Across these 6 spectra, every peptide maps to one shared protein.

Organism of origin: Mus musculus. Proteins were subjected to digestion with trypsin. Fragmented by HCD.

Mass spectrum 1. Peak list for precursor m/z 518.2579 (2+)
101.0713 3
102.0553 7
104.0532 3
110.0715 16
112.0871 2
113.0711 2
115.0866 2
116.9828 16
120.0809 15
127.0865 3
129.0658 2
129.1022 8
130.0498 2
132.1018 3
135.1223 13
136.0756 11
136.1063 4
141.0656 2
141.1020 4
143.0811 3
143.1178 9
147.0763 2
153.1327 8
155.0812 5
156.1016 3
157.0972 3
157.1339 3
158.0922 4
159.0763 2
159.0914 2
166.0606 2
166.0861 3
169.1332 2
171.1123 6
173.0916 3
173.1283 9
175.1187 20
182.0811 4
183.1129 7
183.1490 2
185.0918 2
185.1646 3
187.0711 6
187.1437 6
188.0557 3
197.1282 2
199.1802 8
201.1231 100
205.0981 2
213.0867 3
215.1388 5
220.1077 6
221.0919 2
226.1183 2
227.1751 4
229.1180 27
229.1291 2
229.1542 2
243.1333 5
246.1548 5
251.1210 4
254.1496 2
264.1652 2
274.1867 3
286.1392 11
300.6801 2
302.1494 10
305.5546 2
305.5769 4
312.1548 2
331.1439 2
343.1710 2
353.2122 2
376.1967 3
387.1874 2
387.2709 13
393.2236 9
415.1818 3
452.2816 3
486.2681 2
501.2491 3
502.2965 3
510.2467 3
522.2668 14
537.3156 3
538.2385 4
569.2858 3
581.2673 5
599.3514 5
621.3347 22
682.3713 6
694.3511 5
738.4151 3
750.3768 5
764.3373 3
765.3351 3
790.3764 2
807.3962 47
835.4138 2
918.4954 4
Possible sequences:
  DLGEVEFAR (0.99)
Matched peaks: 175.1187 y1 +R, 246.1548 y2 +A, 393.2236 y3 +F, 522.2668 y4 +E, 621.3347 y5 +V, 750.3768 y6 +E, 807.3962 y7 +G, 229.1180 b2 +DL, 286.1392 b3 +G, 415.1818 b4 +E, 158.0922 y1-NH3, 229.1291 y2-NH3, 376.1967 y3-NH3, 201.1231 a2, 387.1874 a4, 143.1178 internal LG-CO, 159.0763 internal GE-CO, 171.1123 internal LG, 187.0711 internal GE, 102.0553 imm E, 112.0871 imm R-NH3, 120.0809 imm F

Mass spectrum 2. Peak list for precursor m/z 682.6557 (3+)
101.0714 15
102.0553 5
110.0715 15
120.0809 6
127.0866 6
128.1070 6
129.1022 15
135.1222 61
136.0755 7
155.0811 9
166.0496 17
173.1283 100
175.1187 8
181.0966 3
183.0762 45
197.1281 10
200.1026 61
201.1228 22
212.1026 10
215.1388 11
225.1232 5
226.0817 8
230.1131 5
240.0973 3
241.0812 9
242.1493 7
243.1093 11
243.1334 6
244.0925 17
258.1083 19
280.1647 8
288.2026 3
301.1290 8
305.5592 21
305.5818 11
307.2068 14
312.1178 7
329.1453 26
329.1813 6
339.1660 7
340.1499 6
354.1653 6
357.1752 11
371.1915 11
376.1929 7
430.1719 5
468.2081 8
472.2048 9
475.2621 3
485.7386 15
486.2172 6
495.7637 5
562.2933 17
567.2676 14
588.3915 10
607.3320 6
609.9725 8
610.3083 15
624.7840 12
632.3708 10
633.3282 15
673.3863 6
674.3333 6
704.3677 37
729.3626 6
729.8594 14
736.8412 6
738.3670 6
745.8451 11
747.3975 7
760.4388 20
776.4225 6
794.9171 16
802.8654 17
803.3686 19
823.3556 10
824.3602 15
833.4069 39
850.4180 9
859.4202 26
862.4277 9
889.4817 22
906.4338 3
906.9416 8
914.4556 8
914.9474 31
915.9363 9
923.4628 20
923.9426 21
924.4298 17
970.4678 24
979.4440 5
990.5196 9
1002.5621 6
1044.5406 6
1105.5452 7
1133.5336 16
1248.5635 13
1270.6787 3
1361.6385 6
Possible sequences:
  AQELNELDYHEAASVNSR (0.99)
Matched peaks: 175.1187 y1 +R, 376.1929 y3 +NS, 475.2621 y4 +V, 562.2933 y5 +S, 633.3282 y6 +A, 704.3677 y7 +A, 833.4069 y8 +E, 970.4678 y9 +H, 485.7386 y9++, 1133.5336 y10 +Y, 567.2676 y10++, 1248.5635 y11 +D, 624.7840 y11++, 1361.6385 y12 +L, 745.8451 y13++ +E, 802.8654 y14++ +N, 200.1026 b2 +AQ, 329.1453 b3 +E, 736.8412 y13-H2O++, 979.4440 y17-NH3++, 183.0762 b2-NH3, 312.1178 b3-NH3, 212.1026 internal AAS-H2O, 230.1131 internal AAS, 329.1813 internal AASV, 339.1660 internal ELN-H2O, 357.1752 internal ELN, 371.1915 internal QEL, 430.1719 internal YHE, 472.2048 internal NELD, 486.2172 internal ELNE, 101.0714 imm Q, 102.0553 imm E, 110.0715 imm H, 136.0755 imm Y, 803.3686 y14++ isotope

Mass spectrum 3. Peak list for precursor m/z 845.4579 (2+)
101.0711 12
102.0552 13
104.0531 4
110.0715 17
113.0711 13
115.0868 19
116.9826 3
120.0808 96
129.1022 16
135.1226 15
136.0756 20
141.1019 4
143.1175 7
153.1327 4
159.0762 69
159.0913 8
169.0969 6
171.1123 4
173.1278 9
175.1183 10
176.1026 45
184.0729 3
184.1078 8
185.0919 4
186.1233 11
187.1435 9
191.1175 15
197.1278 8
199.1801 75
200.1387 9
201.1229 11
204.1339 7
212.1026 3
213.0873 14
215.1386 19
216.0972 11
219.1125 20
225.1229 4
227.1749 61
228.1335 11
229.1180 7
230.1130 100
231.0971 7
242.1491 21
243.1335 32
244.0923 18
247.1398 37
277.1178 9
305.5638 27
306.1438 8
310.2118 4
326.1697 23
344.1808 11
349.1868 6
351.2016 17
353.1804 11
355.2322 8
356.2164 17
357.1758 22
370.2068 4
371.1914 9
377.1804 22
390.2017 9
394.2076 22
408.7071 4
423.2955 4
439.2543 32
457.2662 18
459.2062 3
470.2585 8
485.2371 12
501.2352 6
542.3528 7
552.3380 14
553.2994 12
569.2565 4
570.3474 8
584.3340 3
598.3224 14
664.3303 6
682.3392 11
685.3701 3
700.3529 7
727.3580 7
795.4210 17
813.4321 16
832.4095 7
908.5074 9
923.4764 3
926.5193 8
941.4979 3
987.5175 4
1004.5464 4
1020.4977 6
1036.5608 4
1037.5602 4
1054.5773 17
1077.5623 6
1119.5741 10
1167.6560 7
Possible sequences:
  LLETIDQLQLEFAR[Deamidated] (0.90)
Matched peaks: 176.1026 y1 +R[Deamidated], 247.1398 y2 +A, 394.2076 y3 +F, 227.1749 b2 +LL, 356.2164 b3 +E, 457.2662 b4 +T, 570.3474 b5 +I, 685.3701 b6 +D, 813.4321 b7 +Q, 926.5193 b8 +L, 1054.5773 b9 +Q, 1167.6560 b10 +L, 159.0762 y1-NH3, 230.1130 y2-NH3, 377.1804 y3-NH3, 987.5175 y8-H2O, 439.2543 b4-H2O, 552.3380 b5-H2O, 795.4210 b7-H2O, 908.5074 b8-H2O, 1036.5608 b9-H2O, 1037.5602 b9-NH3, 199.1801 a2, 542.3528 a5, 187.1435 internal TI-CO, 191.1175 internal FA-CO, 197.1278 internal TI-H2O, 201.1229 internal ID-CO, 213.0873 internal ET-H2O, 215.1386 internal TI, 216.0972 internal DQ-CO, 219.1125 internal FA, 225.1229 internal LE-H2O, 229.1180 internal ID, 231.0971 internal ET, 242.1491 internal QL, 243.1335 internal LE, 244.0923 internal DQ, 277.1178 internal EF, 326.1697 internal LET-H2O, 344.1808 internal LET, 353.1804 internal QLE-H2O, 355.2322 internal LQL, 357.1758 internal IDQ, 370.2068 internal QLQ, 371.1914 internal QLE, 390.2017 internal LEF, 459.2062 internal ETID, 470.2585 internal IDQL, 485.2371 internal DQLQ, 101.0711 imm Q, 102.0552 imm E, 120.0808 imm F

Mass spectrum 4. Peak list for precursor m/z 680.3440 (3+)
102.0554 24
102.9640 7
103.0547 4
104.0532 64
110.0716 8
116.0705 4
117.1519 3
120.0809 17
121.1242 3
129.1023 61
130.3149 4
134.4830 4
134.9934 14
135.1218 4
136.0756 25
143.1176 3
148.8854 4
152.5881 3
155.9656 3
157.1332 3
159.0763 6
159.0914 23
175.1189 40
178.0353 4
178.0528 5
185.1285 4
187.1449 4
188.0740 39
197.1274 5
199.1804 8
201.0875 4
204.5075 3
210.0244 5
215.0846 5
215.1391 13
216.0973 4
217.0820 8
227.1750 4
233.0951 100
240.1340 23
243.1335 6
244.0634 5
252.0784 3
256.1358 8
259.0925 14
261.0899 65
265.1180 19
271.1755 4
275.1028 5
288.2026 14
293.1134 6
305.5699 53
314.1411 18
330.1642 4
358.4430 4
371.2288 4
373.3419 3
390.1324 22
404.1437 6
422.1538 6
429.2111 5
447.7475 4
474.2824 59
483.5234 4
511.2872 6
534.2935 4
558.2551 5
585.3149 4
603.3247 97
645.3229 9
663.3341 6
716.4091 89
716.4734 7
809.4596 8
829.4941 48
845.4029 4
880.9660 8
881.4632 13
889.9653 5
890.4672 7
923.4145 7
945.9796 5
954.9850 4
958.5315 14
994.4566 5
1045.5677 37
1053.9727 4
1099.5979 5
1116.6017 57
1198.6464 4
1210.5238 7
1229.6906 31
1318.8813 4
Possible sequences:
  MEEYEKLASELLEWIR (0.99)
Matched peaks: 175.1189 y1 +R, 288.2026 y2 +I, 474.2824 y3 +W, 603.3247 y4 +E, 716.4091 y5 +L, 829.4941 y6 +L, 958.5315 y7 +E, 1045.5677 y8 +S, 1116.6017 y9 +A, 1229.6906 y10 +L, 889.9653 y14++, 261.0899 b2 +ME, 390.1324 b3 +E, 923.4145 b7, 994.4566 b8 +A, 1210.5238 b10 +SE, 271.1755 y2-NH3, 585.3149 y4-H2O, 880.9660 y14-H2O++, 881.4632 y14-NH3++, 945.9796 y15-NH3++, 233.0951 a2, 157.1332 internal LA-CO, 159.0763 internal AS, 185.1285 internal LA, 199.1804 internal LL-CO, 215.1391 internal EL-CO, 217.0820 internal SE, 227.1750 internal LL, 243.1335 internal EL, 259.0925 internal EE, 265.1180 internal EY-CO, 275.1028 internal EY-H2O, 293.1134 internal EY, 330.1642 internal SEL, 371.2288 internal EKL, 404.1437 internal EEY-H2O, 422.1538 internal EEY, 429.2111 internal LEW, 534.2935 internal YEKL, 102.0554 imm E, 104.0532 imm M, 136.0756 imm Y, 159.0914 imm W, 890.4672 y14++ isotope

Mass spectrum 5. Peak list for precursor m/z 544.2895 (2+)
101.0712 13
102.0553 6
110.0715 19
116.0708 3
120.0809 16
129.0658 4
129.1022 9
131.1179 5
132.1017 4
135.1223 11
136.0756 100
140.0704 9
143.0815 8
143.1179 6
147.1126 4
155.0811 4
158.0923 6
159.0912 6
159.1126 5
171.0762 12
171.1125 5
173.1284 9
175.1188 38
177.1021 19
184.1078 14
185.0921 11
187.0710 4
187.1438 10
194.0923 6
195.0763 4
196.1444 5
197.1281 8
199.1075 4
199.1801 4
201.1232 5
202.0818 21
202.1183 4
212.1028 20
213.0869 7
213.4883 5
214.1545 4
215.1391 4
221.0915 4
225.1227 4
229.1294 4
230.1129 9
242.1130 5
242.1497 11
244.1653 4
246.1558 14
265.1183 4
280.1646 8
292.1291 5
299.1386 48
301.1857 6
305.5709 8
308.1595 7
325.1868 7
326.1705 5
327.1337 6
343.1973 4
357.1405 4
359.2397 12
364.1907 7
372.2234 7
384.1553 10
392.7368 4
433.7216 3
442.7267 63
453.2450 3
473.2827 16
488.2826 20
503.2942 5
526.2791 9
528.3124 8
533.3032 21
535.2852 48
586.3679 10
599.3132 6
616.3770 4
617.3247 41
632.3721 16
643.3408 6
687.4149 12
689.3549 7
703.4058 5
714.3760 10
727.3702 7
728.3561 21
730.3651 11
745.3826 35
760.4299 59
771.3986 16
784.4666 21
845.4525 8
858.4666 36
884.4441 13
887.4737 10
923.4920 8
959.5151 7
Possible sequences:
  QTLQEELAR (0.99)
Matched peaks: 175.1188 y1 +R, 246.1558 y2 +A, 359.2397 y3 +L, 488.2826 y4 +E, 617.3247 y5 +E, 745.3826 y6 +Q, 858.4666 y7 +L, 959.5151 y8 +T, 230.1129 b2 +QT, 343.1973 b3 +L, 158.0923 y1-NH3, 229.1294 y2-NH3, 599.3132 y5-H2O, 727.3702 y6-H2O, 728.3561 y6-NH3, 364.1907 y6-H2O++, 212.1028 b2-H2O, 213.0869 b2-NH3, 325.1868 b3-H2O, 326.1705 b3-NH3, 453.2450 b4-H2O, 101.0712 a1, 202.1183 a2, 535.2852 prec-H2O++, 102.0553 imm E

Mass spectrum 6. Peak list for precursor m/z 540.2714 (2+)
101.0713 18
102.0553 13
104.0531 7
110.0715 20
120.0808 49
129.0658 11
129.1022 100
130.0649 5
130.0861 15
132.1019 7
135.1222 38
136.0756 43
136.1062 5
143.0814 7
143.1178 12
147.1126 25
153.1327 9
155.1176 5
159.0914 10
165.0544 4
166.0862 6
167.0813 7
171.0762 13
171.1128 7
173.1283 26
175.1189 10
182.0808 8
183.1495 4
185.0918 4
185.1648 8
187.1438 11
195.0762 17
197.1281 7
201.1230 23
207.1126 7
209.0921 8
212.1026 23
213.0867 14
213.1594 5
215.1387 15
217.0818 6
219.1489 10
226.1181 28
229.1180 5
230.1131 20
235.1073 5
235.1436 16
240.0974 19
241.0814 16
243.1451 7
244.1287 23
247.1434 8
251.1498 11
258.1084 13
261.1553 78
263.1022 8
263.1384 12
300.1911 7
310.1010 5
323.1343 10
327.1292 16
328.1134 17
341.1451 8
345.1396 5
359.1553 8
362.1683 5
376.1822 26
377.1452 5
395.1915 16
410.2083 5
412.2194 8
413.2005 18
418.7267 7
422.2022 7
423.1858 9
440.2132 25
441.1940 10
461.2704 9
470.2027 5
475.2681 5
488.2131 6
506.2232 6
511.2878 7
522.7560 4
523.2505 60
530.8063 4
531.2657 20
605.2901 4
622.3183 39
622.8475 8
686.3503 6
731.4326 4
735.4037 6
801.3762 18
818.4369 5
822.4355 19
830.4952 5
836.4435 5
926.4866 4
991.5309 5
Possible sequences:
  QESLVFDNK (0.99)
Matched peaks: 147.1126 y1 +K, 261.1553 y2 +N, 376.1822 y3 +D, 523.2505 y4 +F, 622.3183 y5 +V, 735.4037 y6 +L, 822.4355 y7 +S, 258.1084 b2 +QE, 345.1396 b3 +S, 129.1022 y1-H2O, 130.0861 y1-NH3, 243.1451 y2-H2O, 244.1287 y2-NH3, 359.1553 y3-NH3, 506.2232 y4-NH3, 605.2901 y5-NH3, 240.0974 b2-H2O, 241.0814 b2-NH3, 327.1292 b3-H2O, 328.1134 b3-NH3, 440.2132 b4-H2O, 441.1940 b4-NH3, 686.3503 b6-H2O, 801.3762 b7-H2O, 101.0713 a1, 230.1131 a2, 531.2657 prec-H2O++, 173.1283 internal SL-CO, 185.1648 internal LV-CO, 201.1230 internal SL, 213.1594 internal LV, 217.0818 internal ES, 219.1489 internal VF-CO, 235.1073 internal FD-CO, 247.1434 internal VF, 263.1022 internal FD, 300.1911 internal SLV, 362.1683 internal VFD, 377.1452 internal FDN, 102.0553 imm E, 120.0808 imm F

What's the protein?
Alpha-actinin-3 (Actn3, O88990).

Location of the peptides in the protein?
MEEYEKLASELLEWIR (289-304), AQELNELDYHEAASVNSR (471-488), LLETIDQLQLEFAR (516-529), QTLQEELAR (629-637), QESLVFDNK (709-717), DLGEVEFAR (794-802).

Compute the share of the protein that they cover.
The peptides include 75 of the 900 residues of the protein (8%).